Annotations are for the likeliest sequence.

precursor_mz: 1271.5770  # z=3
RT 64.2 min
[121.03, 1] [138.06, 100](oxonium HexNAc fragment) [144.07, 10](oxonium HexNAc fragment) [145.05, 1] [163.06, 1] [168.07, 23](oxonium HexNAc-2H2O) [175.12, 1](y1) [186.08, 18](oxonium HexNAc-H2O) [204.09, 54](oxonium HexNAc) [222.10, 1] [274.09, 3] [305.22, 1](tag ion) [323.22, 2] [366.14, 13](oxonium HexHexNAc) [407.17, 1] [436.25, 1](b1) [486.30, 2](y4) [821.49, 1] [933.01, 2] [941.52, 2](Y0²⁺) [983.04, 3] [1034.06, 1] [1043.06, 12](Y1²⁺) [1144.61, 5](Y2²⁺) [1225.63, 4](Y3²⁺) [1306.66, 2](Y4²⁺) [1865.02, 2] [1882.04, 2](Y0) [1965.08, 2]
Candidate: (+304.21)-MIENGSLSFLPTLR, glycosylated (about 1931 Da of glycan, composition uncertain) (fairly high)

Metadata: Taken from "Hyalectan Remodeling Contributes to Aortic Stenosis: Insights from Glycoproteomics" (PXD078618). The sample analysed here came from Homo sapiens. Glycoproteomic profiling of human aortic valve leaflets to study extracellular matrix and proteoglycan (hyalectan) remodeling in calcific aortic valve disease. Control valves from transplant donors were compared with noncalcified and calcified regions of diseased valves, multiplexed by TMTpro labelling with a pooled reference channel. Digest: trypsin. Fragmentation by HCD; spectra measured on Orbitrap Ascend.